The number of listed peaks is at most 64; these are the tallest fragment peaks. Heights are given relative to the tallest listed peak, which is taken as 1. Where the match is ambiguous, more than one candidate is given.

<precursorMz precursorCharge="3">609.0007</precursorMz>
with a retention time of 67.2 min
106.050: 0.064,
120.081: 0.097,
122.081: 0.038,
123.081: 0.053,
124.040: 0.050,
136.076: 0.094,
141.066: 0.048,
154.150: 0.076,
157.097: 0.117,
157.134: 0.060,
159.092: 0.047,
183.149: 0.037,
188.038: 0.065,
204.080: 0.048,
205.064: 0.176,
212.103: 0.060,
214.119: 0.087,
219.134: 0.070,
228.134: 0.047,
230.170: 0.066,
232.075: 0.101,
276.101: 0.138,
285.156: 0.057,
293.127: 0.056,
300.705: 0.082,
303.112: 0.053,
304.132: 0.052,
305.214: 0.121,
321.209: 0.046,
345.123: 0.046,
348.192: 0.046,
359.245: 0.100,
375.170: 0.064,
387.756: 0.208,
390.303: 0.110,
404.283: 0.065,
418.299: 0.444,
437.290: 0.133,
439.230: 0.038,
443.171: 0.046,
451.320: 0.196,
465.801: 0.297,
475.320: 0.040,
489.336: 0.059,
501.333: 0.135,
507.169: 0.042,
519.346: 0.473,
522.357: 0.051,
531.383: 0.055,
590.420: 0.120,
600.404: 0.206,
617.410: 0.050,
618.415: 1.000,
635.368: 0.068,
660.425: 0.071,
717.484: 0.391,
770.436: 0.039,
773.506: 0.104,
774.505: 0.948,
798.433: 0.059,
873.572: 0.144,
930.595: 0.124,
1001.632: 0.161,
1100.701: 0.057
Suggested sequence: [+304.2071]-ITVVGVGAVGM[+15.9949]AC[+57.0215]AIS
P(correct): 99%
Elemental formula: C72[13C]7H138N18[15N]2O24S2; Intensity explained: 66%; Specificity: one end was not made by the enzyme
Identified fragments:
* 618.415 = b3
* 774.505 = b5
* 519.346 = b2
* 418.299 = b1
* 717.484 = b4
* 600.404 = b3-H2O
* 205.064 = internal GM[+15.9949]
* 1001.632 = b8
* 873.572 = b6
* 276.101 = internal GM[+15.9949]A
* 501.333 = b2-H2O
* 930.595 = b7
* 305.214 = whole tag
* 590.420 = a3
* 157.097 = internal VG
* 390.303 = a1
* 232.075 = internal AC[+57.0215]
* 214.119 = internal GVG
* 219.134 = y2
* 375.170 = internal AVGM[+15.9949]
* 106.050 = y1
* 1100.701 = b9
* 285.156 = internal GVGA
* 303.112 = internal AC[+57.0215]A
* 304.132 = internal VGM[+15.9949]
* 204.080 = internal AC[+57.0215]-CO
* 228.134 = internal VGA

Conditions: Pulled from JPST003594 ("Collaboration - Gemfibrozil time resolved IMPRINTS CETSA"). Material from Homo sapiens was analysed. Sample details: strain: PC3; fraction: 17. Digested with trypsin. Instrument: Q Exactive, HCD.